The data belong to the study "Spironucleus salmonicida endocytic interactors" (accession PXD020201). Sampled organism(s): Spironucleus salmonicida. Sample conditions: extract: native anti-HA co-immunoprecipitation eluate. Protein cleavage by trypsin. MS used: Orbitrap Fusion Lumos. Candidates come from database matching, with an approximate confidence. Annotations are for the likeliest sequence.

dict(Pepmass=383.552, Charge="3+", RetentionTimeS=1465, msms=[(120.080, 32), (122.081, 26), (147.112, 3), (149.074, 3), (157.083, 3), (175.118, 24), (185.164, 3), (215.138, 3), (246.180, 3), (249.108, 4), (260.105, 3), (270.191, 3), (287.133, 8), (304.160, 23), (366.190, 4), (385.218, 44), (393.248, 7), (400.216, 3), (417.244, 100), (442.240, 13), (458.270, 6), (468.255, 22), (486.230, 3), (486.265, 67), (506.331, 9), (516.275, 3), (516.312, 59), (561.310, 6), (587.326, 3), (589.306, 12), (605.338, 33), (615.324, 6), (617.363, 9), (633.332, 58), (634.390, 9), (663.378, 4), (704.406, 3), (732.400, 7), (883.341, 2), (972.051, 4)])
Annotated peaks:
ion	m/z
immonium F	120.080
y1	175.118
b2	270.191
y2-NH3	287.133
y2	304.160
b3	385.218
y3-NH3	400.216
y3	417.244
a4	458.270
b4-H2O	468.255
b4	486.265
y4	516.312
a5	605.338
b5-H2O	615.324
b5	633.332
y5	663.378
a6	704.406
b6	732.400
First choice: RLDTFVIER 99%
Calculated mass: 1147.6350 Da
Bond coverage: 7 of 8
Source protein: Radial spokehead-like protein (SS50377_12445, V6LSA4)
Organism: Spironucleus salmonicida
Precursor neutral mass: 1147.634 Da